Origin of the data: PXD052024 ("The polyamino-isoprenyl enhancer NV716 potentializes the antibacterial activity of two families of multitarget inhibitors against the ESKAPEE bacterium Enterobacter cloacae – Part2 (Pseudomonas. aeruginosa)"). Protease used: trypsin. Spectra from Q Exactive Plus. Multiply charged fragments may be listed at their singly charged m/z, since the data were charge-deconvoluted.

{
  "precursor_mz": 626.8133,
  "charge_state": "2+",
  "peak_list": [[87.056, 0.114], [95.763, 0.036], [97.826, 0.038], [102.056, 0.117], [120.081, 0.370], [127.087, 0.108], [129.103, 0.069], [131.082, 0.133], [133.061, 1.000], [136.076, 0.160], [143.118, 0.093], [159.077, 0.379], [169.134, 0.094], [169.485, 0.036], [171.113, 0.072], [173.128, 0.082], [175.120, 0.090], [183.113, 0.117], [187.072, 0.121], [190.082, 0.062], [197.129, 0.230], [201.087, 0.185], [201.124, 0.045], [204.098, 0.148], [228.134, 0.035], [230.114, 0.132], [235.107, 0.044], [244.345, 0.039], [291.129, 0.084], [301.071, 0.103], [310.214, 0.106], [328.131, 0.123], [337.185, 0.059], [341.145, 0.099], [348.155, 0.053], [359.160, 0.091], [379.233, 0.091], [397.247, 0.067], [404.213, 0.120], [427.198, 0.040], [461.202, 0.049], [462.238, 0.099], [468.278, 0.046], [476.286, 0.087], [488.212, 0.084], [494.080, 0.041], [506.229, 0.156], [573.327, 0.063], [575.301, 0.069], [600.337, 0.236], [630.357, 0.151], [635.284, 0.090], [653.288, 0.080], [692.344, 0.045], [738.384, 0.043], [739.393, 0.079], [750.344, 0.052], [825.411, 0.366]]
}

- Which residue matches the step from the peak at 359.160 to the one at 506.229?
  Gap: 147.069 | Match: phenylalanine (F) | Residue mass: 147.068

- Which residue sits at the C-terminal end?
  Asparagine, N.

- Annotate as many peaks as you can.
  {"y1 +N": 133.061, "y2 +A": 204.098, "y3 +S": 291.129, "y4 +I": 404.213, "y6 +PV": 600.337, "b2 +SA": 159.077, "b3 +A": 230.114, "b4 +E": 359.160, "b5 +F": 506.229, "b6 +F": 653.288, "b7 +P": 750.344, "y2-NH3": 187.072, "b4-H2O": 341.145, "b5-H2O": 488.212, "b6-H2O": 635.284, "a2": 131.082, "int(PV-CO)": 169.134, "int(IS-CO)": 173.128, "int(IS-H2O)": 183.113, "int(PV)": 197.129, "int(AE)": 201.087, "int(IS)": 201.124, "int(PVI)": 310.214, "int(AEF)": 348.155, "int(PVIS)": 397.247, "Imm-N": 87.056, "Imm-E": 102.056, "Imm-F": 120.081}

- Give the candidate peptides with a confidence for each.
  SAAEFFPVISAN [99%]

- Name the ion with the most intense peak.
  m/z 133.061 is y1: the last residue (N), charge 1+.